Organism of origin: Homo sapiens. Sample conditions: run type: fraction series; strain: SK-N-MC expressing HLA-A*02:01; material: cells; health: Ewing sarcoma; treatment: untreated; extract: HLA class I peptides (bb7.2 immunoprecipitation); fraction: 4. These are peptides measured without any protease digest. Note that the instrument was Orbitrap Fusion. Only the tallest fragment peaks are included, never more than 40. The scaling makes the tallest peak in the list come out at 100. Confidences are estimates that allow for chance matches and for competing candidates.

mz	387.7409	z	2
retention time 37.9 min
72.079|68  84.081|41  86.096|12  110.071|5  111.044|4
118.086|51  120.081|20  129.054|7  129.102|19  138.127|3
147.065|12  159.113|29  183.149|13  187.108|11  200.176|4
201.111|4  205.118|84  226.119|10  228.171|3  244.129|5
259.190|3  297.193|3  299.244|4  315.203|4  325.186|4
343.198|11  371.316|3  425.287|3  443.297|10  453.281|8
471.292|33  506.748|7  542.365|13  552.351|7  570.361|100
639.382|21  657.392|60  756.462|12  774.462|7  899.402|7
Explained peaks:
  570.361 b5
  205.118 y2
  72.079 immonium V
  657.392 b6
  118.086 y1
  84.081 immonium K-NH3
  471.292 b4
  639.382 b6-H2O
  542.365 y5-H2O
  343.198 b3
  187.108 a2
  443.297 a4
  453.281 b4-H2O
  552.351 b5-H2O
  325.186 b3-H2O
  315.203 a3
  200.176 internal VK-CO
  228.171 internal VK
Best match: DVKKVSV [60%]; KVGSVVSV [15%]
More than one peptide fits the precursor and some of the fragments.